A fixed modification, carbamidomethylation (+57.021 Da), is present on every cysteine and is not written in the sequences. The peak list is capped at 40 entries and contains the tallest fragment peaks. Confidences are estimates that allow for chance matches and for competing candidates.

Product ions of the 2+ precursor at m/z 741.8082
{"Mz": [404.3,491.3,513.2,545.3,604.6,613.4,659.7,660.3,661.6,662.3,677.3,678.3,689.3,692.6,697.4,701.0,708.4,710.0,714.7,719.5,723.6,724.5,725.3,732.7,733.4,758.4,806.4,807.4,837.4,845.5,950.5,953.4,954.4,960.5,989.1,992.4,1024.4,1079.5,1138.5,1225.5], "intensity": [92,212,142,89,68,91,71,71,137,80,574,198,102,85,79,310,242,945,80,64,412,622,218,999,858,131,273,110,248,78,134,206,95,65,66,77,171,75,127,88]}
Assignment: CPSNAM[+15.9949]EWSSAAR, very high
Mods: oxidation on M6
Elemental formula: C59H91N19O22S2
Monoisotopic mass: 1481.6027 Da
Mass error: -0.6 ppm
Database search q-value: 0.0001
Precursor neutral mass: 1481.602 Da
Interpreted peaks: 404.3 [y4], 491.3 [y5], 513.2 [b5-NH3], 613.4 [y11 2+], 677.3 [y6], 678.3 [y6 13C], 732.7 [precursor-H2O 2+], 806.4 [y7], 807.4 [y7 13C], 953.4 [y8], 954.4 [y8 13C], 992.4 [b8], 1024.4 [y9], 1079.5 [b9], 1138.5 [y10], 1225.5 [y11]

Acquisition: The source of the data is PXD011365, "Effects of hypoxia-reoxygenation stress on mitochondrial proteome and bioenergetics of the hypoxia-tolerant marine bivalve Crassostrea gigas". The sample under study is from Magallana gigas. Sample details: material: gill mitochondria; extract: phosphoprotein-enriched mitochondrial proteins. Digestion protease: trypsin. MS2 fragmentation method: CID. MS2 resolution: low (0.5 m/z tolerance).